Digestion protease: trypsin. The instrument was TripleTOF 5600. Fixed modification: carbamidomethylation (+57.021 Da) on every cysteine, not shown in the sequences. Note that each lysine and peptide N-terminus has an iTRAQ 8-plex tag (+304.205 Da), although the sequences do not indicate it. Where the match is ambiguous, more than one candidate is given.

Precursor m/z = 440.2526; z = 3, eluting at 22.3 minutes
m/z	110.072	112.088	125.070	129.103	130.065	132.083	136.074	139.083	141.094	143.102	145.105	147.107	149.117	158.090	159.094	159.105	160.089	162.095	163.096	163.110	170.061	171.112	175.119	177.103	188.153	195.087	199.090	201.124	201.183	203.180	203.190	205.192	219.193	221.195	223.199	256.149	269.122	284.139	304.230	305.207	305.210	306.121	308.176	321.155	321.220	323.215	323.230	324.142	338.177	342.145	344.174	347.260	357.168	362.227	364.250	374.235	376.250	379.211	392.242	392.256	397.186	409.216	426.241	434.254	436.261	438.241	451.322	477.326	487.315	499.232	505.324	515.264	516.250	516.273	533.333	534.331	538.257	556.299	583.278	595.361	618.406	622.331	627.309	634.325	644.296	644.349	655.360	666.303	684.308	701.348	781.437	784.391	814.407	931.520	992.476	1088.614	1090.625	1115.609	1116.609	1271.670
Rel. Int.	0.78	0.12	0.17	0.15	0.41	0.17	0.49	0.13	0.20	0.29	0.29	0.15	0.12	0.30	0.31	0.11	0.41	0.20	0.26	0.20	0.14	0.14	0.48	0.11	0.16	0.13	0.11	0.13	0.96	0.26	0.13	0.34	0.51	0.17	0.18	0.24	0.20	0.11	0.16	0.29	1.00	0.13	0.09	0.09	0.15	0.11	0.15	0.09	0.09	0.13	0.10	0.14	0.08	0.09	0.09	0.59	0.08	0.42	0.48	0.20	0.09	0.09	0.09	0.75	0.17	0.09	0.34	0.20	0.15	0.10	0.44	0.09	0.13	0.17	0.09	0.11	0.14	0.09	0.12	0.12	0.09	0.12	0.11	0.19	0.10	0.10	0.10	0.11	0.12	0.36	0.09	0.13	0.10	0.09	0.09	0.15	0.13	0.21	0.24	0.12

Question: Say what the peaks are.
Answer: 305.210 = whole tag; 110.072 = imm(H); 434.254 = precursor-H2O^3; 392.242 = b(1); 175.119 = y(1); 505.324 = b(2); 379.211 = y(3); 701.348 = y(6); 158.090 = y(1)-NH3; 477.326 = a(2); 516.273 = y(4); 487.315 = b(2)-H2O; 684.308 = y(6)-NH3; 112.088 = imm(R-NH3); 627.309 = y(5)-NH3; 499.232 = y(4)-NH3; 364.250 = a(1); 618.406 = b(3)

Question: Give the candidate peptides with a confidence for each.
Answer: SLLGQHGFR (99%)

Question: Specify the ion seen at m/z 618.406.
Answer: The peak at m/z 618.406 belongs to b(3), i.e. the first 3 residues (SLL), charge 1+.

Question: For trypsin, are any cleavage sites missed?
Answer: Missed sites: 0.